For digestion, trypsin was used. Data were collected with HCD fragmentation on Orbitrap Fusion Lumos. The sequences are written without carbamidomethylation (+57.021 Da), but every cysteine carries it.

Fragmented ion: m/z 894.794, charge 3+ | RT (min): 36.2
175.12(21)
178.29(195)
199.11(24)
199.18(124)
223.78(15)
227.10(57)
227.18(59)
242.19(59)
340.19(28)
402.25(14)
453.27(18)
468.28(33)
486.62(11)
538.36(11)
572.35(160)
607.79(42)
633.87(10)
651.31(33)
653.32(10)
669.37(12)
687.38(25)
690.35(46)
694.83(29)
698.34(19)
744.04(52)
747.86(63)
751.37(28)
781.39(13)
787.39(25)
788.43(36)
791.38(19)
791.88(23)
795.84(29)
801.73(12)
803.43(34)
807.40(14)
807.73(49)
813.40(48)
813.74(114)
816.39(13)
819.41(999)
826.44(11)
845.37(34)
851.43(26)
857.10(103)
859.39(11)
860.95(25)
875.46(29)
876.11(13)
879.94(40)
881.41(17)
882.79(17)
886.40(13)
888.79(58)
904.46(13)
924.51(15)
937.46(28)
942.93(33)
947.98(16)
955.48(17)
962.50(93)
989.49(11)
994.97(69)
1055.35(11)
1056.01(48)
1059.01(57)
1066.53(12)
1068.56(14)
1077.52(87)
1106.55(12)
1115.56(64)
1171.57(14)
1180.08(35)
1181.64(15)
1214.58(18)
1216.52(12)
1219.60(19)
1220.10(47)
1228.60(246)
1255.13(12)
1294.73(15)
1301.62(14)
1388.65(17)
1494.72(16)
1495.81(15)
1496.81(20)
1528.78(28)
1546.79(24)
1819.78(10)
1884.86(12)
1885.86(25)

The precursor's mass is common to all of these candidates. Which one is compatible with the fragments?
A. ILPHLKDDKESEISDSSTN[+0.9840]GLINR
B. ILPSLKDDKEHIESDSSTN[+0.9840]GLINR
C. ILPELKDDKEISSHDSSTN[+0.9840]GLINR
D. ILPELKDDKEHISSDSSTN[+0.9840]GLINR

C, namely ILPELKDDKEISSHDSSTN[+0.9840]GLINR. Series b and y, matched ions: 16 for A, 16 for B, 32 for C and 25 for D.

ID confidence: very strong, 99%
Fragment ions: y1+ at 175.12 | internal PE-CO at 199.11 | a2+ at 199.18 | internal PE at 227.10 | b2+ at 227.18 | internal LK at 242.19 | internal LPE at 340.19 | y3+ at 402.25 | b4+ at 453.27 | internal PELK at 468.28 | y5+ at 572.35 | y11++ at 607.79 | y12++ at 651.31 | y6+ at 687.38 | y13++ at 694.83 | internal PELKDD at 698.34 | y14++ at 751.37 | y7+ at 788.43 | b14++ at 803.43 | y22+++ at 819.41 | y23+++ at 857.10 | b15++ at 860.95 | y8+ at 875.46 | y16++ at 879.94 | precursor-H2O+++ at 888.79 | b16++ at 904.46 | b8+ at 924.51 | y17++ at 937.46 | b17++ at 947.98 | y9+ at 962.50 | b18-H2O++ at 989.49 | y18++ at 994.97 | b19++ at 1056.01 | y19++ at 1059.01 | y10+ at 1077.52 | y20-H2O++ at 1106.55 | y20++ at 1115.56 | y21-NH3++ at 1171.57 | y21++ at 1180.08 | b10+ at 1181.64 | y11+ at 1214.58 | y22-H2O++ at 1219.60 | y22-NH3++ at 1220.10 | y22++ at 1228.60 | b11+ at 1294.73 | y12+ at 1301.62 | y13+ at 1388.65